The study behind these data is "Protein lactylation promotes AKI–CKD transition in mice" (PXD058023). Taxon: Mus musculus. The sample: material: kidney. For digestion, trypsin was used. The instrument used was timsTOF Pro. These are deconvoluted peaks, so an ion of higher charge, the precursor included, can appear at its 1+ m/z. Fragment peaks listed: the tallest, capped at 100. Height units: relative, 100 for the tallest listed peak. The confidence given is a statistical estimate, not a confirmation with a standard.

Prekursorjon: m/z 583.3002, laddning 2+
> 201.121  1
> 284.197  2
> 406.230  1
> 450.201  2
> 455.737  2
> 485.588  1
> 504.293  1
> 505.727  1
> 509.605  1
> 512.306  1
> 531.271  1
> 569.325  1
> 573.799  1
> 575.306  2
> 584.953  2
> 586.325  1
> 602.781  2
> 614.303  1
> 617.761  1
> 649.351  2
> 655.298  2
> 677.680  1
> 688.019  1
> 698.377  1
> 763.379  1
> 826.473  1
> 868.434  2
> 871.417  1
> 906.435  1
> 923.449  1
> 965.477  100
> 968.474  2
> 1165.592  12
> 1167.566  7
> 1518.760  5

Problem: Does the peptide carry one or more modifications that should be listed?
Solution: Yes, it is modified: hydroxyisobutyrylation on K4.

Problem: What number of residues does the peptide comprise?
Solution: The peptide is 10 residues long.

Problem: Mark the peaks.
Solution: b2 at 201.12 | y4 at 450.20 | b4 at 512.31 | y9-NH3²⁺ at 531.27 | b5 at 569.33 | b6-H2O at 698.38 | y7 at 868.43 | y8 at 965.48 | parent at 1165.59

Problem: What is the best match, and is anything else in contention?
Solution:
1) SIPK(+86.04)GFMDGK [probable]

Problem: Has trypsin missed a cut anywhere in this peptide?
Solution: No site was missed.

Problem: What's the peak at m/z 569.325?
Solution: Assignment for m/z 569.325: b5, i.e. the first 5 residues (SIPKG), charge 1+.

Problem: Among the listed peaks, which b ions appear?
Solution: b2, b4 and b5.

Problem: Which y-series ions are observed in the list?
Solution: y4, y7 and y8.